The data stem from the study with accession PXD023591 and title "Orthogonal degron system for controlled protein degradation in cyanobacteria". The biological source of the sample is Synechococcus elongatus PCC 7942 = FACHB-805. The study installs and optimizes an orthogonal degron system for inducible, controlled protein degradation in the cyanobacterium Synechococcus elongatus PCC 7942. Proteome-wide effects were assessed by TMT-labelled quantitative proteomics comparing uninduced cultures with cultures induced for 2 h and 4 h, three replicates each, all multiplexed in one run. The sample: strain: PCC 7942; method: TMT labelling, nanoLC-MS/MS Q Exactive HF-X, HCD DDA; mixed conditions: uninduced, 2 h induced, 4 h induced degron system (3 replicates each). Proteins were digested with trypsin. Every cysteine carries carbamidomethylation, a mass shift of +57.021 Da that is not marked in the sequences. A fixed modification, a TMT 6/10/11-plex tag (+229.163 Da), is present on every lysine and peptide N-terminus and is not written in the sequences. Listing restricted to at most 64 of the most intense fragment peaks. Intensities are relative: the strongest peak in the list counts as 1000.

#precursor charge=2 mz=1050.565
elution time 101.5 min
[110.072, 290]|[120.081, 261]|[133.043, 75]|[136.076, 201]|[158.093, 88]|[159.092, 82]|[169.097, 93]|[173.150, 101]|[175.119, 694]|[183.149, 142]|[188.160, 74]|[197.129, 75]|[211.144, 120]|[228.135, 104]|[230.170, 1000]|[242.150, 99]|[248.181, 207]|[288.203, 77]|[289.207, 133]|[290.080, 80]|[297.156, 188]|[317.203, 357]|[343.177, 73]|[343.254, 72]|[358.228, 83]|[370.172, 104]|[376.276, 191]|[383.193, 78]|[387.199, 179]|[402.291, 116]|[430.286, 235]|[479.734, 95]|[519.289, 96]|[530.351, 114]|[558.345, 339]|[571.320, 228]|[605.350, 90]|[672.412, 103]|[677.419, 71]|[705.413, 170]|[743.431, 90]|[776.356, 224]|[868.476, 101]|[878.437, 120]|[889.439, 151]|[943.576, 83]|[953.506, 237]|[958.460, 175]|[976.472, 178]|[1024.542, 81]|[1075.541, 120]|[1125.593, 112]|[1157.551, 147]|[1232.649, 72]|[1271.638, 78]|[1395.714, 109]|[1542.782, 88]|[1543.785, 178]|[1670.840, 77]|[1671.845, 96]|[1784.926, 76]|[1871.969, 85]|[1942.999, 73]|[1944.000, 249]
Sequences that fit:
1. SLQFYCEILGMQLLR, 0.99
Modified residues: only the fixed ones
Elemental formula: C92[13C]4H155N22[15N]O25S2
Calculated monoisotopic mass: 2099.1110 Da
Share of listed intensity explained: 47%
Backbone bonds with an ion: 8 of 14
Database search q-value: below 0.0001
Organism: Synechococcus elongatus
Precursor neutral mass: 2099.115 Da
Fragment ions: {"y1": 175.119, "y2": 288.203, "y8": 943.576, "y10": 1232.649, "y11": 1395.714, "y12": 1542.782, "y13": 1670.840, "b1": 317.203, "b2": 430.286, "b3": 558.345, "b4": 705.413, "b5": 868.476, "b7": 1157.551, "y1-NH3": 158.093, "a1": 289.207, "a2": 402.291, "a3": 530.351, "a4": 677.419, "imm F": 120.081, "imm C(cam)": 133.043, "imm Y": 136.076, "tag ion": 230.170, "y13 13C": 1671.845}